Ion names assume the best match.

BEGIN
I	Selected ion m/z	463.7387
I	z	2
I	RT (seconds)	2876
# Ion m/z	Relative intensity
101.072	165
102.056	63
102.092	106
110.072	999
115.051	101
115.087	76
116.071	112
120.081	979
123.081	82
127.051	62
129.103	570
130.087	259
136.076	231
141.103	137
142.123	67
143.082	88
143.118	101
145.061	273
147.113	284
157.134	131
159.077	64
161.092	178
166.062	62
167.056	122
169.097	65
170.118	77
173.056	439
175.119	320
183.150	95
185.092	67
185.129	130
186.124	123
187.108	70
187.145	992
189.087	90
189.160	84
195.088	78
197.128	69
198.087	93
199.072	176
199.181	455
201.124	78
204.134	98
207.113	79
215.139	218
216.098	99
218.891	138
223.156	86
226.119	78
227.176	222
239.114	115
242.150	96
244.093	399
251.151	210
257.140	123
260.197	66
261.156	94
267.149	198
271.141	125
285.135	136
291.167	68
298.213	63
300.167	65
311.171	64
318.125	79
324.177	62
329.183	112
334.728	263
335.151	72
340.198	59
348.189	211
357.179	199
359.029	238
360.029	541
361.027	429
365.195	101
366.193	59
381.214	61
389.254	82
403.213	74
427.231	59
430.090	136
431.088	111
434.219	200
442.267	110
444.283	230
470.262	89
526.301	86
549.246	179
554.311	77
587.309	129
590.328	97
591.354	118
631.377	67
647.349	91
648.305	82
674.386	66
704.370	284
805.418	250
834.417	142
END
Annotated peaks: y1 +K at 147.113; y2 +L at 260.197; y4 +PS at 444.283; y5 +F at 591.354; b2 +TS at 189.087; y1-H2O at 129.103; y1-NH3 at 130.087; y6-CH4SO at 674.386; a2 at 161.092; Imm-F at 120.081
Candidate: TSM[+15.9949]FPSLK
Chance of being right: 90%
PTMs: oxidation on M3; Chemical formula: C41H67N9O13S; Mass error: +5.3 ppm; Neutral mass: 925.463 Da; Stretches of unproven order: T1-S2, P5-S6

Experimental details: Material from Homo sapiens was analysed. Sample conditions: strain: U2OS; material: cells; treatment: MG132 (proteasome inhibitor); dose: 10 µM; time: 4 h; medium: DMEM with 10% fetal bovine serum; extract: diGly (K-ε-GG) antibody enrichment; fraction: pool P1. Proteolysis: trypsin. The measurements used Q Exactive as the mass spectrometer and HCD for fragmentation.